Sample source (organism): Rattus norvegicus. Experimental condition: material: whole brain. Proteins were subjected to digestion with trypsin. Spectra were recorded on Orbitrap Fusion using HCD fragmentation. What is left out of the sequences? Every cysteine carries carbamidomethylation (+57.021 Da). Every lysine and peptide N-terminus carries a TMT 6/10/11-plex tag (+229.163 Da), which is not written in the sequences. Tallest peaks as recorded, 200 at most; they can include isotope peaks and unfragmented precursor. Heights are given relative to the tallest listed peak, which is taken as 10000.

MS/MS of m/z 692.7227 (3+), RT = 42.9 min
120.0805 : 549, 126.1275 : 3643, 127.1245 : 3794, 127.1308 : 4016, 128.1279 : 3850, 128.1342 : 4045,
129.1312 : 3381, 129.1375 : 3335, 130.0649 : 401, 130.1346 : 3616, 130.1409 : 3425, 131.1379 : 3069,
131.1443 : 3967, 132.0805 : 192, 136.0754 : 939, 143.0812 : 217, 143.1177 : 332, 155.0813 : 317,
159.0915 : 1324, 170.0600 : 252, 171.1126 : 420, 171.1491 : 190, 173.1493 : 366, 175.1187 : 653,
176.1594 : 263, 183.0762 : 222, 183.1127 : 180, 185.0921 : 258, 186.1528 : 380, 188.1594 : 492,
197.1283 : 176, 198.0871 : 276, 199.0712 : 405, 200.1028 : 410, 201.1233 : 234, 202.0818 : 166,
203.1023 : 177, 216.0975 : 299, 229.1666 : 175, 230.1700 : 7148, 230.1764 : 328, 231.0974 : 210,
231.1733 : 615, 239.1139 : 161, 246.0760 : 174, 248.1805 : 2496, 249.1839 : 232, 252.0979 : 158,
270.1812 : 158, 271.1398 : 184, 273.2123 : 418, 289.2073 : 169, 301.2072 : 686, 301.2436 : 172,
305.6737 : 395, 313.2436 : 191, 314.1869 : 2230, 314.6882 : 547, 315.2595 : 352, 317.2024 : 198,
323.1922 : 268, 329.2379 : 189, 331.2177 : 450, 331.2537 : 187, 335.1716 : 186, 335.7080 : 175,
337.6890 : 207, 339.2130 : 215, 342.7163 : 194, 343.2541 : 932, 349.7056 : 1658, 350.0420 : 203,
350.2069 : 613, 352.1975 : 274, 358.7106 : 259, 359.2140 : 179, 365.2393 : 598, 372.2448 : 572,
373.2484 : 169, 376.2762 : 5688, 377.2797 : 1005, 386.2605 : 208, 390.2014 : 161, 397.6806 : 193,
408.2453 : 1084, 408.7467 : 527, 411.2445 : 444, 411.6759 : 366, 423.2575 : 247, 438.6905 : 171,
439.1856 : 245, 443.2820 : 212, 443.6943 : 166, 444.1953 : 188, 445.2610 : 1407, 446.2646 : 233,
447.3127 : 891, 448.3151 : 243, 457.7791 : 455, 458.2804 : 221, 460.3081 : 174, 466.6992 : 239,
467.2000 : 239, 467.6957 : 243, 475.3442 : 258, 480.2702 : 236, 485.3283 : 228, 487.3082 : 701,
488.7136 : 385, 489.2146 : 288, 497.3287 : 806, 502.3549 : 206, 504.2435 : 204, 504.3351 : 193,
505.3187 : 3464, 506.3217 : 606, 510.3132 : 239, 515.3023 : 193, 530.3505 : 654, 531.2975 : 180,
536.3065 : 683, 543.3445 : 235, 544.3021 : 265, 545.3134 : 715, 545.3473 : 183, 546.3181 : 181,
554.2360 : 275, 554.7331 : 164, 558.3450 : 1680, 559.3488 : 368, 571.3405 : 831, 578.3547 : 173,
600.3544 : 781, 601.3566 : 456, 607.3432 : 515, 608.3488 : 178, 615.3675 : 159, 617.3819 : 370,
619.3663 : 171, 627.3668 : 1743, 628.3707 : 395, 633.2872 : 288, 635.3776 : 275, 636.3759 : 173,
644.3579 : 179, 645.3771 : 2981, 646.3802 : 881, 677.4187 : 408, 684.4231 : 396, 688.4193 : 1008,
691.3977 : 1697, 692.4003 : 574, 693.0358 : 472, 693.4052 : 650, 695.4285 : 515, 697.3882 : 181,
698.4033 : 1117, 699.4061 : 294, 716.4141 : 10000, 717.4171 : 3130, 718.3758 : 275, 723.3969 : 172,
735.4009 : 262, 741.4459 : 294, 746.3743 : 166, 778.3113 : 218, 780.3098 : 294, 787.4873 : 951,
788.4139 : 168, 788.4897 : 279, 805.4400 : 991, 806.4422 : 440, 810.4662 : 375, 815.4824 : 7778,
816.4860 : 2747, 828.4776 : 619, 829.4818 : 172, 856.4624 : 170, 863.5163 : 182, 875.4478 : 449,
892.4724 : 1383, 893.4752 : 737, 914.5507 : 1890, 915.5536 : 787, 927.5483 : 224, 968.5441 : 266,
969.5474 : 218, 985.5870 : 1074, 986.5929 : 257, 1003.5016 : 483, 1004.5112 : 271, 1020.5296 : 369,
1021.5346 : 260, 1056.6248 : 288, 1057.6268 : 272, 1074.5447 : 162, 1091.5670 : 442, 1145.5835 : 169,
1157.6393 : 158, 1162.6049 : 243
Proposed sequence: TNLSAVVAAQSNWEK
Reliability: 99%
Theoretical neutral mass: 2075.1417 Da | Share of listed intensity explained: 70% | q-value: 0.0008 | Observed mass: 2075.146 Da
Fragment annotation: tag reporter (126.1275), tag reporter (127.1245), tag reporter (127.1308), tag reporter (128.1279), tag reporter (128.1342), tag reporter (129.1312), tag reporter (129.1375), tag reporter (130.1346), tag reporter (130.1409), tag reporter (131.1379), tag reporter (131.1443), int AA (143.0812), int AV-CO (143.1177), Imm-W (159.0915), int AV (171.1126), int LS-H2O (183.1127), int QS-H2O (198.0871), int AQ (200.1028), int LS (201.1233), int SN (202.0818), int QS (216.0975), cleaved tag (230.1700), cleaved tag iso1 (231.1733), int AVV (270.1812), int AAQ (271.1398), b1 (331.2177), y3-NH3^2 (337.6890), y1 (376.2762), y1 iso1 (377.2797), b2 (445.2610), b2 iso1 (446.2646), y2-H2O (487.3082), y2 (505.3187), y2 iso1 (506.3217), a3 (530.3505), b3 (558.3450), b3 iso1 (559.3488), a4 (617.3819), b4-H2O (627.3668), b4-H2O iso1 (628.3707), b4 (645.3771), b4 iso1 (646.3802), a5 (688.4193), b5-H2O (698.4033), b5-H2O iso1 (699.4061), b5 (716.4141), b5 iso1 (717.4171), a6 (787.4873), y4-NH3 (788.4139), a6 iso1 (788.4897), y4 (805.4400), y4 iso1 (806.4422), b6 (815.4824), b6 iso1 (816.4860), y5-NH3 (875.4478), y5 (892.4724), y5 iso1 (893.4752), b7 (914.5507), b7 iso1 (915.5536), b8 (985.5870), b8 iso1 (986.5929), y6-NH3 (1003.5016), y6-NH3 iso1 (1004.5112), y6 (1020.5296), y6 iso1 (1021.5346), b9 (1056.6248), b9 iso1 (1057.6268), y7-NH3 (1074.5447), y7 (1091.5670), y8-NH3 (1145.5835), y8 (1162.6049)